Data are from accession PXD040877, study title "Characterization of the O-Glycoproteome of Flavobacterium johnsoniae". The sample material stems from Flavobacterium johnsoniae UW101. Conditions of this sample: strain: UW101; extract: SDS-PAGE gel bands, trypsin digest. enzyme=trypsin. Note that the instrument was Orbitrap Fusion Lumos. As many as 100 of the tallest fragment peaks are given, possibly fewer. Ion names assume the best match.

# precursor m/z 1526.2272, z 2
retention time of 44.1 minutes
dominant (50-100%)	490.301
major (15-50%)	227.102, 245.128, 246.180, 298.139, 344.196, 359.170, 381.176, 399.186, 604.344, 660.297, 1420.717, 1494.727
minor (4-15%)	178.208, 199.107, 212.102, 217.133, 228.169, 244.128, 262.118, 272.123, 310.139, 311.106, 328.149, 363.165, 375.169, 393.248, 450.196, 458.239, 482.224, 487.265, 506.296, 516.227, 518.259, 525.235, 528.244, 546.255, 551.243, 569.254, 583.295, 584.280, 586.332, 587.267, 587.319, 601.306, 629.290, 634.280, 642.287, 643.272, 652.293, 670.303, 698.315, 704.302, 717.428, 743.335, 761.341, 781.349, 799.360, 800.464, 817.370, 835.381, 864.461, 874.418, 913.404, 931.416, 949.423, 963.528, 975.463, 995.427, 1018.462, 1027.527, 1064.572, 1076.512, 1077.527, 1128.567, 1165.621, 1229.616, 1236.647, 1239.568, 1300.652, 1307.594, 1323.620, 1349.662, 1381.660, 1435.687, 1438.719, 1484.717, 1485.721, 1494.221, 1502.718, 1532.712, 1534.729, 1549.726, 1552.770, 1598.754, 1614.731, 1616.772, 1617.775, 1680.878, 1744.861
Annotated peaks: y2 +VK 246.180, y3 +F 393.248, y4 +P 490.301, y5 +N 604.344, y6 +I 717.428, y7 +M[Oxidation] 864.461, y8 +Y 1027.527, y9 +T 1128.567, y10 +T 1229.616, y11 +A 1300.652, y12 +W[Oxidation] 1502.718, y13 +N 1616.772, y14 +K 1744.861, y23(2+) 1381.660, b5 516.227, b6 +A 587.267, b8 +TF 835.381, b9 +N 949.423, b12 +PNF 1307.594, b13 +K 1435.687, b14 +N 1549.726, y2-18 228.169, y5-17 587.319, y7-64 800.464, y8-64 963.528, y9-64 1064.572, y10-64 1165.621, y12-18 1484.717, y12-17 1485.721, y13-64 1552.770, y13-18 1598.754, y14-64 1680.878, y23-64(2+) 1349.662, b3-18 272.123, b6-18 569.254, b7-18 670.303, b8-18 817.370, b9-18 931.416, b14-17 1532.712, precursor-64(2+) 1494.221, int. PEA 298.139, int. TPE-18 310.139, int. TPE 328.149, int. PFV 344.196, int. FNP 359.170, int. TFN 363.165, int. M[Oxidation]IN 375.169, int. TPEA 399.186, int. NPFV 458.239, int. PNFK 487.265, int. TYM[Oxidation]I 525.235, int. PEATF 546.255, int. PNFKN 601.306, int. PEATFN 660.297, precursor-64(2+) iso1 1494.727, y13 iso1 1617.775
Interpretation: TSTPEATFNPNFKNW[Oxidation]ATTYM[Oxidation]INPFVK - 0.90
Mods: oxidation on W15 and oxidation on M20 | Molecular formula: C140H203N33O42S | Matched intensity: 66% | Bond coverage: 18 of 25 | Residues whose order the peaks leave open: T1-T3, P4-E5, T7-F8, P10-F12, V25-K26